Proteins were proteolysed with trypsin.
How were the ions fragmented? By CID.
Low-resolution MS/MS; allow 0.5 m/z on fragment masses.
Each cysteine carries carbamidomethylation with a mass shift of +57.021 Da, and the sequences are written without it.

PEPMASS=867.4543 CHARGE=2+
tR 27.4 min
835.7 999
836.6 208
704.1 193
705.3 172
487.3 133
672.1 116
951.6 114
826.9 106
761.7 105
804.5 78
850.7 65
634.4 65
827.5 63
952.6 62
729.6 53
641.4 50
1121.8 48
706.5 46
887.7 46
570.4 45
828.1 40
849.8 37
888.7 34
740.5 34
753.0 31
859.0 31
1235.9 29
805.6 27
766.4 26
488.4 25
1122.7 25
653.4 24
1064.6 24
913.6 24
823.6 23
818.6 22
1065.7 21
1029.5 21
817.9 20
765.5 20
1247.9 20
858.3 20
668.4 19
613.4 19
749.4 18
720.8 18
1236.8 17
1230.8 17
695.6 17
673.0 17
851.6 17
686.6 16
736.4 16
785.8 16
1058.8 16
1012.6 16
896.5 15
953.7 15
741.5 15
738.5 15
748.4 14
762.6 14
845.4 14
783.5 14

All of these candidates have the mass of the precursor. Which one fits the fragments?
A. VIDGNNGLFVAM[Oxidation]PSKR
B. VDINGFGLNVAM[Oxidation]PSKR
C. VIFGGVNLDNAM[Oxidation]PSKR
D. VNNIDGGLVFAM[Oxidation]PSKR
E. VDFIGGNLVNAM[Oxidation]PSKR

VIDGNNGLFVAM[Oxidation]PSKR, option A. The matched b and y ions number 15 for A, 9 for B, 7 for C, 12 for D and 7 for E.

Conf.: almost certain
Assigned peaks:
487.3,y_4
634.4,y_5
804.5,y_7
951.6,y_8
1064.6,y_9
1121.8,y_10
704.1,y_13(2+)
761.7,y_14(2+)
1029.5,b_10
653.4,b_7-NH3
765.5,b_8-H2O
766.4,b_8-NH3
488.4,y_4 M+1
805.6,y_7 M+1
952.6,y_8 M+1
1122.7,y_10 M+1